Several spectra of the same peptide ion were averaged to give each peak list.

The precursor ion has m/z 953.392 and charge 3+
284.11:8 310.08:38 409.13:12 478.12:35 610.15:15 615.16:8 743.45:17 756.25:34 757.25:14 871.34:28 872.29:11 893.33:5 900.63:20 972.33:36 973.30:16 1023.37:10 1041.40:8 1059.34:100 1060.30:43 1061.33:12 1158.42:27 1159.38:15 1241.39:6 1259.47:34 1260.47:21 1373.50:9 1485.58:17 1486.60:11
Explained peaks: 1059.34 [y9], 1060.30 [y9 isotope], 972.33 [y8], 478.12 [y4], 1259.47 [y11 or b11], 756.25 [y6], 871.34 [y7], 1158.42 [y10], 900.63 [b16^2+ or y16^2+], 1485.58 [y13], 743.45 [y13^2+], 973.30 [y8 isotope], 1159.38 [y10 isotope], 757.25 [y6 isotope], 1486.60 [y13 isotope], 872.29 [y7 isotope], 1373.50 [b12], 1041.40 [y9-18], 893.33 [b8-18]
Putative peptide: EAGYETIM[Oxidation]M[Oxidation]NSNPETVSTDYDTSDR (prob. 0.90)
PTMs: oxidation on M8 and oxidation on M9; Formula: C115H176N30O51S2; Calculated mass: 2857.1542 Da; Residues whose order the peaks leave open: E1-N12, P13-T15, Y20-D21, T22-R25

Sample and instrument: Species: Zea mays. The peptide ions were fragmented by HCD. The fragment scans are low resolution (about ±0.5 m/z).